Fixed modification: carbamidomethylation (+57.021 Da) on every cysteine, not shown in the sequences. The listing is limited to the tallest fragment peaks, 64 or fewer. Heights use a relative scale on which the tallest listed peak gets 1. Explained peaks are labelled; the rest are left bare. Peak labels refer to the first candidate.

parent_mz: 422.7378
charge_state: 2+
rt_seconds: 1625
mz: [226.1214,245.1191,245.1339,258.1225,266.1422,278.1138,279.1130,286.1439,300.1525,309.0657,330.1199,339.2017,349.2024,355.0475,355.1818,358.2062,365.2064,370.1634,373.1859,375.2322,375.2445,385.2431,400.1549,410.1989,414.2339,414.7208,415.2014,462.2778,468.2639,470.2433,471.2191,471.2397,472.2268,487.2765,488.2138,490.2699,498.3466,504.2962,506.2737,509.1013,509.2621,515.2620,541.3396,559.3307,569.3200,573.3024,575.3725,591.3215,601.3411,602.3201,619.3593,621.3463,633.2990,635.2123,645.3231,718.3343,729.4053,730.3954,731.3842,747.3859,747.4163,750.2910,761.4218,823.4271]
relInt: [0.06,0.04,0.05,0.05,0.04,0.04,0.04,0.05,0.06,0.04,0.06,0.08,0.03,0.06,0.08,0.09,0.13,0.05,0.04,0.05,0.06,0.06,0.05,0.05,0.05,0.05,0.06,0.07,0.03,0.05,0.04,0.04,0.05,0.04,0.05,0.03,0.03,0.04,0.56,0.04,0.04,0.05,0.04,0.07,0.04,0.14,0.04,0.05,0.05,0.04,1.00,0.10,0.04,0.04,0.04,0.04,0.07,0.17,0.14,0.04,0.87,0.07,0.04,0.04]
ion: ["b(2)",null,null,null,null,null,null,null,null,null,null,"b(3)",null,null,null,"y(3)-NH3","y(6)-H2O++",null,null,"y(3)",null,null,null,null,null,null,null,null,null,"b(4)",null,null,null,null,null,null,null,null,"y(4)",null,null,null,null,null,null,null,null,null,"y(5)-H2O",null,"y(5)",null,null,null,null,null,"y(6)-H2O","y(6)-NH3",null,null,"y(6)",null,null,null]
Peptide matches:
1. PQIMLSR | 95%
Modified residues: none | Molecular formula: C36H65N11O10S | Calculated monoisotopic mass: 843.4637 Da | Precursor error: -3.1 ppm | Share of listed intensity explained: 54% | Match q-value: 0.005

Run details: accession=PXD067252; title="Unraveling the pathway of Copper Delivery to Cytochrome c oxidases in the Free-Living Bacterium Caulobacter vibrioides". Derived from Caulobacter vibrioides NA1000. Sample conditions: strain: NA1000; material: whole cells. The digesting enzyme was trypsin. Recorded on timsTOF Pro.